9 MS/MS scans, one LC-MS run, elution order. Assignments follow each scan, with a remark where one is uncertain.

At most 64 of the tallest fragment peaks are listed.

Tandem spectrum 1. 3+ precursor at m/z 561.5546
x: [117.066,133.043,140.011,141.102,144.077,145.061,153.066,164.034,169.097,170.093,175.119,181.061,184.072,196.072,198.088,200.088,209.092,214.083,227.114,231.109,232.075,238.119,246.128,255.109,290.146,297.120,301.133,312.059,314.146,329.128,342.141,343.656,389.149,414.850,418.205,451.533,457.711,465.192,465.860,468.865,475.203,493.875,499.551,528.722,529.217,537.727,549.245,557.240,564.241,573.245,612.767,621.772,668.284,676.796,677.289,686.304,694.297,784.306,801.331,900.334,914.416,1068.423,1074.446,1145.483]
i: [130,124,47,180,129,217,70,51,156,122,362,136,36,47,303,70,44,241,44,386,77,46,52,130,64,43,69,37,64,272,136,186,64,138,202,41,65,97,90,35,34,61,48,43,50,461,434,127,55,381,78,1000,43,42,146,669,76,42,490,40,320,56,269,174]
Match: SGS[Phospho]QPAC[Carbamidomethyl]LDHMQDR isolated at M+1
Probability correct: 90%
Lower-ranked matches: S[Phospho]GSQPAC[Carbamidomethyl]LDHMQDR isolated at M+1 (prob. 10%)
The peaks do not settle the modification site.
Bonds covered: 12 of 13; Measured neutral mass: 1681.642 Da (M+1 peak)
Assignments for the leading candidate:
y10++ 621.772
y5 686.304
y6 801.331
y8++ 537.727
y4 549.245
y9++ 573.245
y1 175.119
y7 914.416
int PAC[Carbamidomethyl] 329.128
y8 1074.446
b3-H3PO4 214.083
b2 145.061
y3 418.205
y5++ 343.656
int PA-CO 141.102
y9 1145.483
int PA 169.097
y11-NH3++ 677.289
b4-H3PO4 342.141
a2 117.066
int PAC[Carbamidomethyl]LD 557.240
imm(C(cam)) 133.043
y10-H2O++ 612.767
int AC[Carbamidomethyl] 232.075
int PAC[Carbamidomethyl]LDH 694.297
y7++ 457.711
y2 290.146
int C[Carbamidomethyl]LD 389.149
y9-H2O++ 564.241
y8-NH3++ 529.217
y8-H2O++ 528.722
y6-NH3 784.306
y11-H2O++ 676.796
b3 312.059

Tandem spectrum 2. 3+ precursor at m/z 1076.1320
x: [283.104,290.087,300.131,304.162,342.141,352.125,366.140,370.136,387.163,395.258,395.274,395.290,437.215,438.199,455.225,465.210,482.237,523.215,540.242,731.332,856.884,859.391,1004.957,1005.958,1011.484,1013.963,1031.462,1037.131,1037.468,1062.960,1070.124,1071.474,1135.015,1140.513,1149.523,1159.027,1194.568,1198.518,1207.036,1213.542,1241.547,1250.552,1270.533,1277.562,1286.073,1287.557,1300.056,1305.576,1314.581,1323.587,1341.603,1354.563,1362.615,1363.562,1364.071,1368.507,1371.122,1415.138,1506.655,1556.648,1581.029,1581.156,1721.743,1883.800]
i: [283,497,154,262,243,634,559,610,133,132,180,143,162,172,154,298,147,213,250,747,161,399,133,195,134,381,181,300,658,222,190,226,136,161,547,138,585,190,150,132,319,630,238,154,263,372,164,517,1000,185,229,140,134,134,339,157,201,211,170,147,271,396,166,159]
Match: QGNSLGASDGVDNTVRPGDQGSS[Phospho]SQPNSEER isolated at M+1
Probability correct: 45%
Lower-ranked matches: QGNSLGASDGVDNTVRPGDQGSSS[Phospho]QPNSEER isolated at M+1 (prob. 30%); QGNSLGASDGVDNTVRPGDQGS[Phospho]SSQPNSEER isolated at M+1 (prob. 25%)
The peaks do not settle the modification site.
Measured neutral mass: 3225.374 Da (M+1 peak)
Assignments for the leading candidate:
y26-H3PO4++ 1314.581
y6 731.332
y24-H3PO4++ 1250.552
b4-NH3 370.136
y22-H3PO4++ 1149.523
y7 859.391
y19-H3PO4++ 1013.963
y12-H3PO4 1287.557
y26++ M+1 1364.071
b3-NH3 283.104
y25-H3PO4++ 1286.073
y2 304.162
b6-NH3 540.242
y20-H3PO4++ 1071.474
y19++ 1062.960
y27-H3PO4++ 1371.122
prec-NH3+++ 1070.124
y22++ 1198.518
y16-H3PO4++ 856.884
y12-NH3 1368.507
b3 300.131
y23-H3PO4++ 1207.036
b5-H2O 482.237
y15-H3PO4 1556.648
y26-H2O++ 1354.563
b24-H3PO4++ 1135.015
y26++ 1363.562
b4 387.163
b21-NH3++ 1004.957

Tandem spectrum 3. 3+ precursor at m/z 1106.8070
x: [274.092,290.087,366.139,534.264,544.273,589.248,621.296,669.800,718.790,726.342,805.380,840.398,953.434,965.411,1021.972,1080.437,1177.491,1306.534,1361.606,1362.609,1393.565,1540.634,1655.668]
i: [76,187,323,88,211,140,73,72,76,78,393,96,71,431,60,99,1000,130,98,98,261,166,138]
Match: KKDGDPDS[Phospho]QEQQLLDFSEPDC[Carbamidomethyl]PSSSANSR isolated at M+1
Probability correct: 99%
Bonds covered: 12 of 28; Measured neutral mass: 3317.399 Da (M+1 peak)
Assignments:
y11 1177.491
y9 965.411
y8 805.380
y13 1393.565
b5 544.273
y14 1540.634
y11++ 589.248
y15 1655.668
y12 1306.534
y10 1080.437
b15-H3PO4++ 840.398
y5 534.264
b13-H3PO4++ 726.342
b12++ 718.790
y6 621.296
b12-H3PO4++ 669.800
b9-H3PO4 953.434
b18-H3PO4++ 1021.972

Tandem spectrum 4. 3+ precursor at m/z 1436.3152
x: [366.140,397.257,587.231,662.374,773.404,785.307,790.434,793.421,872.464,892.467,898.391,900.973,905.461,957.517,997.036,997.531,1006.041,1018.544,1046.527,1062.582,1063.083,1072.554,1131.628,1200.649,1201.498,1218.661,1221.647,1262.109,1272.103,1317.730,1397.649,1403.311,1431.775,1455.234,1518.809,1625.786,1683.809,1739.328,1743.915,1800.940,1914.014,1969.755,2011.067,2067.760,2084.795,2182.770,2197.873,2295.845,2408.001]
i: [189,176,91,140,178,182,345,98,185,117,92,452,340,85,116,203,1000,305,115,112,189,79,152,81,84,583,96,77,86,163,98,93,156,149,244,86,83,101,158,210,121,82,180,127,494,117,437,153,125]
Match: GAAEEEQQDS[Phospho]GSEPRGDEDDIPLGPQSNVSLLDQHQHLK isolated at M+1
Probability correct: 45%
Lower-ranked matches: GAAEEEQQDSGS[Phospho]EPRGDEDDIPLGPQSNVSLLDQHQHLK isolated at M+1 (prob. 45%)
The peaks do not settle the modification site.
Measured neutral mass: 4305.924 Da (M+1 peak)
Assignments for the leading candidate:
y18++ 1006.041
y10 1218.661
b20-H3PO4 2084.795
y16++ 900.973
b21-H3PO4 2197.873
y6 790.434
y7 905.461
y8 1018.544
y13 1518.809
y16 1800.940
y18-NH3++ 997.531
y19++ M+1 1063.083
y15++ 872.464
y18 2011.067
y6-NH3 773.404
y3 397.257
y11 1317.730
y15 1743.915
y12 1431.775
b21 2295.845
y9 1131.628
y5 662.374
b19 2067.760
b23-H3PO4 2408.001
y17 1914.014
b20 2182.770
y16-NH3++ 892.467
y18-H2O++ 997.036
y19++ 1062.582
prec-H3PO4+++ 1403.311
b6 587.231
y30-H3PO4++ 1625.786
y17++ 957.517
b19-H3PO4 1969.755
y10-H2O 1200.649

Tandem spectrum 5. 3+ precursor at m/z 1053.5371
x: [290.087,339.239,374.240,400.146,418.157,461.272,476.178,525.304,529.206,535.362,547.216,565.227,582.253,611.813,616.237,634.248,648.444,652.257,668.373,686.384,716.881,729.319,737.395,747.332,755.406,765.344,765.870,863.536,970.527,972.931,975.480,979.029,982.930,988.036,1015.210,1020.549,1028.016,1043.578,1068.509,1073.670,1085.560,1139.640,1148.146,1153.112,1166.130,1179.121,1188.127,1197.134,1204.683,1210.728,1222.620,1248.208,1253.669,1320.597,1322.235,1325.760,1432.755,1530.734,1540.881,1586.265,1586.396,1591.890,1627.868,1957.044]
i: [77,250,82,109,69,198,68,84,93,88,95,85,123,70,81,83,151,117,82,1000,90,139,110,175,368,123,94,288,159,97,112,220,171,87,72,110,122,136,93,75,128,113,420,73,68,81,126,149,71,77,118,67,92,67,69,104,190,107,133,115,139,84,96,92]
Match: ASDGSFSLPLKPVISQPIHDSKS[Phospho]PGASNLK isolated at M+1
Probability correct: 90%
Bonds covered: 14 of 29; Measured neutral mass: 3157.589 Da (M+1 peak)
Assignments:
y7 686.384
y22-H3PO4++ 1148.146
y8-H3PO4 755.406
int PLK 339.239
b19-H2O++ 979.029
y4 461.272
y14-H3PO4 1432.755
b8-H2O 747.332
y10-H3PO4 970.527
int PLKPVI 648.444
y22++ 1197.134
b11-H2O 1085.560
y22-H2O++ 1188.127
b8 765.344
y19++ 1028.016
y12-H3PO4 1222.620
b7 652.257
b10 975.480
prec-H3PO4+++ 1020.549
b5-H2O 400.146
y14 1530.734
b16 1627.868
b6-H2O 547.216
y14++ 765.870
y10 1068.509
y23++ 1253.669
b19-H2O 1957.044
y14-H3PO4++ 716.881
int PLKPV 535.362
b19++ 988.036
b6 565.227
int PVISQ 525.304
b7-H2O 634.248
y3 374.240
y7-H2O 668.373
b22++ 1153.112
y23-H3PO4++ 1204.683
y12-H3PO4++ 611.813
b5 418.157
y24-H3PO4++ 1248.208
y12 1320.597

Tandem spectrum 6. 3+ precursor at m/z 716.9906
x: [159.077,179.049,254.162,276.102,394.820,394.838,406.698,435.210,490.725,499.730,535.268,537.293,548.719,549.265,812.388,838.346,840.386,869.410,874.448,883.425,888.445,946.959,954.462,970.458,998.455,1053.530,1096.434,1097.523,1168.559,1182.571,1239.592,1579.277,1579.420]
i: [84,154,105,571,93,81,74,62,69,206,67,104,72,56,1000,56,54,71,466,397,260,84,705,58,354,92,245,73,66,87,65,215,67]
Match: SAS[Phospho]QDRLEEVAAPRPWPC[Carbamidomethyl]
Probability correct: 95%
Precursor mass error: +1.9 ppm; Bonds covered: 9 of 17; Measured neutral mass: 2147.950 Da
Assignments:
y6 812.388
y8 954.462
y2 276.102
y7 883.425
b9-H3PO4 998.455
b16-H3PO4++ 888.445
b9 1096.434
b9-H3PO4++ 499.730
y1 179.049
int PR 254.162
int PRPW 537.293
y9 1053.530
y10 1182.571
b2 159.077
y16-H3PO4++ 946.959
y6++ 406.698
b10-H3PO4 1097.523
b9++ 548.719
b8-H3PO4 869.410
b11-H3PO4 1168.559
b12-H3PO4 1239.592
b8-H3PO4++ 435.210
b7 838.346
b10-H3PO4++ 549.265

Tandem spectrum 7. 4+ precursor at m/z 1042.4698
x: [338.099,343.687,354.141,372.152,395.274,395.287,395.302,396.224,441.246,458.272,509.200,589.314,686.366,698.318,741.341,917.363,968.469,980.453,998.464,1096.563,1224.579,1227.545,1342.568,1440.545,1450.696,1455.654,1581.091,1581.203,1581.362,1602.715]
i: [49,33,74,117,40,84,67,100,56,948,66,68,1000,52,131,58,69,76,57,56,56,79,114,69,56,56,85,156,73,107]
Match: QNEPGLQTEDVQKPPLQM[Oxidation]DNSVFLDDDS[Phospho]NQPMPVSR isolated at M+2
Probability correct: 35%
Lower-ranked matches: QNEPGLQTEDVQKPPLQM[Oxidation]DN[Deamidated]SVFLDDDS[Phospho]NQPMPVSR isolated at M+1 (prob. 10%)
Deamidation and a 13C precursor both add about 1 Da.
Measured neutral mass: 4165.850 Da (M+2 peak)
Assignments for the leading candidate:
y6 686.366
y4 458.272
b3 372.152
y12-H3PO4 1342.568
y14-H3PO4 1602.715
int PGLQ 396.224
y11-H3PO4 1227.545
b3-H2O 354.141
y12 1440.545
y5 589.314
b5-NH3 509.200
y4-NH3 441.246
y13-H3PO4 1455.654
b22-NH3++ 1224.579
int PPLQM[Oxidation]D 698.318
y6++ 343.687

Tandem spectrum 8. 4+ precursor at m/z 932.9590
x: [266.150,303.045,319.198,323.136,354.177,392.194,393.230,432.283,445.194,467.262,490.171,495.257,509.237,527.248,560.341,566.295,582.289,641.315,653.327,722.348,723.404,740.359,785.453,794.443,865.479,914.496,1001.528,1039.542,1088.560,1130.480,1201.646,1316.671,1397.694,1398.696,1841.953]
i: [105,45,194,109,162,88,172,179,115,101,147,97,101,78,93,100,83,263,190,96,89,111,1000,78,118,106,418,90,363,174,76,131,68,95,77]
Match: LVSPPASAAASSPSSSPS[Phospho]PQPVSELDLSSEPQQLTAK isolated at M+1
Probability correct: 65%
Lower-ranked matches: LVSPPASAAASSPSSS[Phospho]PSPQPVSELDLSSEPQQLTAK isolated at M+1 (prob. 10%)
The peaks do not settle the modification site.
Measured neutral mass: 3727.807 Da (M+1 peak)
Assignments for the leading candidate:
y7 785.453
y9 1001.528
y10 1088.560
int PVSELD 641.315
y3 319.198
y4 432.283
y7++ 393.230
int PQQ 354.177
int PS[Phospho]PQ 490.171
y12 1316.671
b10 865.479
int SELD 445.194
y8 914.496
int PPA 266.150
int PQQL 467.262
int PPASAA 495.257
b16 M+1 1398.696
y5 560.341
b12 1039.542
b8 723.404
b9 794.443
y17 1841.953
y11 1201.646
b16 1397.694

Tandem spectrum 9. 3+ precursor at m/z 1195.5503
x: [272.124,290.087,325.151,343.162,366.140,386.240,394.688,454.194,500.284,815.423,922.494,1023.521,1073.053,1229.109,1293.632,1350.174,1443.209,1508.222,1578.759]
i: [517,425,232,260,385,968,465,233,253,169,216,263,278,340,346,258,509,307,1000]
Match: EAAAEEGELES[Phospho]QDVSDLTTVEREDSSLLNPAAK isolated at M+1
Probability correct: 90%
Bonds covered: 8 of 32; Measured neutral mass: 3583.629 Da (M+1 peak)
Assignments:
y4 386.240
b3 272.124
y27-H3PO4++ 1443.209
y24-H3PO4++ 1293.632
y23-H3PO4++ 1229.109
y20++ 1073.053
y19++ 1023.521
b4 343.162
y25-H3PO4++ 1350.174
y5 500.284
b5-H2O 454.194
b4-H2O 325.151
y17++ 922.494
y15++ 815.423

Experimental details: The sample was sourced from Homo sapiens. Conditions of this sample: strain: U2OS; material: cells; genotype: stable HA-RelA expression; treatment: etoposide; dose: 50 µM; time: 60 min; medium: DMEM with 10% FBS; extract: anti-HA RelA immunoprecipitation, TiO2 phosphopeptide enrichment. The digest was prepared with trypsin. The measurements used Q Exactive HF as the mass spectrometer and HCD for fragmentation.